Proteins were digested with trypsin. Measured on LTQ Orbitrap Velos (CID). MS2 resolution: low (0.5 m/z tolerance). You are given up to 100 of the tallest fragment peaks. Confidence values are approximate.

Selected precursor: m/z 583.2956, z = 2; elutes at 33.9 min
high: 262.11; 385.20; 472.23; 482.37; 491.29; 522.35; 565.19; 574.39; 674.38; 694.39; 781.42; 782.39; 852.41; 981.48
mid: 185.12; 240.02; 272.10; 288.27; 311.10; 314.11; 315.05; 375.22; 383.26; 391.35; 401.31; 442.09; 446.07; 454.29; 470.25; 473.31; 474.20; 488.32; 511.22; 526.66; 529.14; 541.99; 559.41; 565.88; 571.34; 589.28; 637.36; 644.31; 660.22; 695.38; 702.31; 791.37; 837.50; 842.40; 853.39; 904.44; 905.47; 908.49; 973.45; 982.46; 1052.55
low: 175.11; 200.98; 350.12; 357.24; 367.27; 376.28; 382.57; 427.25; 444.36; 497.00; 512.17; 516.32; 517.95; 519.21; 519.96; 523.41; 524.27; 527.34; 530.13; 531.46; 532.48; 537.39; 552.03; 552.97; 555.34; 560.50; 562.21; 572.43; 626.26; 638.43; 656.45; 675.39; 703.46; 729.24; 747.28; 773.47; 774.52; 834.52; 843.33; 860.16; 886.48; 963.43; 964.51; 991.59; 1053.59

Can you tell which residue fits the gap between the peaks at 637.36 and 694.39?
The residue matching the gap of 57.03 is glycine (G), residue mass 57.02.

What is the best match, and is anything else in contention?
LAEASGDFISR (prob. 0.99)

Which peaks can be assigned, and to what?
- y1, 175.11
- y2, 262.11
- y3, 375.22
- y4, 522.35
- y5, 637.36
- y6, 694.39
- y7, 781.42
- y8, 852.41
- y9, 981.48
- y9²⁺, 491.29
- y10, 1052.55
- y10²⁺, 526.66
- b2, 185.12
- b3, 314.11
- b4, 385.20
- b5, 472.23
- b7, 644.31
- b8, 791.37
- b9, 904.44
- b10, 991.59
- b4-H2O, 367.27
- b5-H2O, 454.29
- b6-H2O, 511.22
- b7-H2O, 626.26
- b9-H2O, 886.48
- b10-H2O, 973.45
- p-H2O²⁺, 574.39
- y3 13C, 376.28
- b5 13C, 473.31
- b6-H2O 13C, 512.17
- y4 13C, 523.41
- y5 13C, 638.43
- y6 13C, 695.38
- y7 13C, 782.39
- y8 13C, 853.39
- b9 13C, 905.47
- y9 13C, 982.46
- y10 13C, 1053.59